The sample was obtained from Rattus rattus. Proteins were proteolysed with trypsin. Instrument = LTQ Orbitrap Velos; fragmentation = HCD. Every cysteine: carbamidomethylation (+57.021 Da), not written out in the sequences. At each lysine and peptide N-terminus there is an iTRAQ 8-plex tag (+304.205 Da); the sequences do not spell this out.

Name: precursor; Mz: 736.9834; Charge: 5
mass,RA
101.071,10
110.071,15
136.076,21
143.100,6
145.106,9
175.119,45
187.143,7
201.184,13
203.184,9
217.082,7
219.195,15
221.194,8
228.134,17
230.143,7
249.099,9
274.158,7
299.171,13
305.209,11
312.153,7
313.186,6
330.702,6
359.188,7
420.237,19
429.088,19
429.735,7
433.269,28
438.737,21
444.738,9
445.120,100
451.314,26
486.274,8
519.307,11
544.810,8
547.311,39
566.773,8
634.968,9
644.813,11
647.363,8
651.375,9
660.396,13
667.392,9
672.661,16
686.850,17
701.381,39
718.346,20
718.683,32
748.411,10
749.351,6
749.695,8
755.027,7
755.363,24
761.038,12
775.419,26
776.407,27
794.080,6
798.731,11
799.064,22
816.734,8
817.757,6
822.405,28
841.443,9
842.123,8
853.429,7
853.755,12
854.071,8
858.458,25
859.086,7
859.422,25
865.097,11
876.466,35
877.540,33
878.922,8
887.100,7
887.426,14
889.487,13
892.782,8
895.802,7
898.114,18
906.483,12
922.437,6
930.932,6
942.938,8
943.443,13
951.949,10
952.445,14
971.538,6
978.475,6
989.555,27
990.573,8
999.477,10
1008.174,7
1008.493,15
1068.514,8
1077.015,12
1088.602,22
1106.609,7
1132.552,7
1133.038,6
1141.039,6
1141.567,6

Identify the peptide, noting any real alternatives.
QNLDTIVQAIQHIEGTQDRQELEEEQRR (confident, 99%)

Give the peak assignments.
immonium Q at 101.071, immonium H at 110.071, y1+ at 175.119, int. DT at 217.082, int. NL at 228.134, y3++ at 230.143, int. VQA at 299.171, tag ion at 305.209, int. QAI at 313.186, y5++ at 359.188, b1+ at 433.269, a2+ at 519.307, b2+ at 547.311, y15+++ at 634.968, b3+ at 660.396, y16+++ at 672.661, y10++ at 686.850, y17+++ at 718.346, y17+++ 13C at 718.683, y18+++ at 761.038, b4+ at 775.419, y19+++ at 798.731, y19+++ 13C at 799.064, y20+++ at 822.405, b5-H2O+ at 858.458, b5+ at 876.466, y14-NH3++ at 878.922, y14++ at 887.426, y22+++ at 898.114, y15-H2O++ at 942.938, y15-NH3++ at 943.443, y15++ at 951.949, y15++ 13C at 952.445, b6-H2O+ at 971.538, b6+ at 989.555, b6+ 13C at 990.573, y16-H2O++ at 999.477, y16++ at 1008.493, y17-NH3++ at 1068.514, y17++ at 1077.015, b7+ at 1088.602, y18-NH3++ at 1132.552, y18-NH3++ 13C at 1133.038, y18++ at 1141.039

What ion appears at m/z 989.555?
The ion observed at m/z 989.555 is b6+. It represents the first 6 residues (QNLDTI), charge 1+.